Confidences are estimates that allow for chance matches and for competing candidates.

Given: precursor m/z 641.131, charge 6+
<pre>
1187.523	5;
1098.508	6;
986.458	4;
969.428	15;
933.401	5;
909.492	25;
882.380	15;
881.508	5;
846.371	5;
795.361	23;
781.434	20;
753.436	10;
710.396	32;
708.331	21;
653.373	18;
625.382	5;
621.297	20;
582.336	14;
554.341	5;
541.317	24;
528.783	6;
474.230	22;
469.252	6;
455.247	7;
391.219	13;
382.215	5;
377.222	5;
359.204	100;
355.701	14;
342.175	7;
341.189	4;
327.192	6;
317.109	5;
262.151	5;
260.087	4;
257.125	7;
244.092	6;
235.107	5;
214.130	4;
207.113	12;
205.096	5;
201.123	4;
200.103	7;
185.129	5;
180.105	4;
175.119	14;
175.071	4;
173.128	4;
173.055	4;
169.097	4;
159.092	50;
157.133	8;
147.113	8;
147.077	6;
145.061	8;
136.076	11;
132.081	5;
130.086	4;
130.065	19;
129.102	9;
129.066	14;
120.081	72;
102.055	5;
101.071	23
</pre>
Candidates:
- GRPASLAGAQFGGSGLEDRPSSGSWGSGDQSSSSFDPSR - 0.90
Theoretical neutral mass: 3840.7324 Da
Share of listed intensity explained: 84%
Bonds covered: 17 of 38
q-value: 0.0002
From protein: Transcription factor E2-alpha (TCF3, P15923)
Residues: 35-73
Neutral mass: 3840.742 Da
Order not shown by the fragments: G1-R2, P3-A4, G12-Q30
Marked peaks: {"y1": 175.119, "y2": 262.151, "y3": 359.204, "y3 2+": 180.105, "y4": 474.230, "y5": 621.297, "y6": 708.331, "y7": 795.361, "y9": 969.428, "b2": 214.130, "b4": 382.215, "b5": 469.252, "b6": 582.336, "b7": 653.373, "b7 2+": 327.192, "b8": 710.396, "b8 2+": 355.701, "b9": 781.434, "b9 2+": 391.219, "b10": 909.492, "b10 2+": 455.247, "b11 2+": 528.783, "y3-H2O": 341.189, "y3-NH3": 342.175, "a6": 554.341, "a7": 625.382, "a9": 753.436, "internal-AG": 129.066, "internal-GS": 145.061, "internal-SS-CO": 147.077, "internal-LA-CO": 157.133, "internal-PA": 169.097, "internal-GD": 173.055, "internal-SL-CO": 173.128, "internal-SS": 175.071, "internal-LA": 185.129, "internal-AQ": 200.103, "internal-SL": 201.123, "internal-FG": 205.096, "internal-SF-CO": 207.113, "internal-SF": 235.107, "internal-DQ": 244.092, "internal-GAQ": 257.125, "internal-SGD": 260.087, "internal-GSGD": 317.109, "immonium Q": 101.071, "immonium E": 102.055, "immonium F": 120.081, "immonium W": 159.092}

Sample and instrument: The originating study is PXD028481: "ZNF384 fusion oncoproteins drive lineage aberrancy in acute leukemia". Taxon: Homo sapiens. For digestion, trypsin was used. Fragment spectra were generated by HCD and measured on Q Exactive.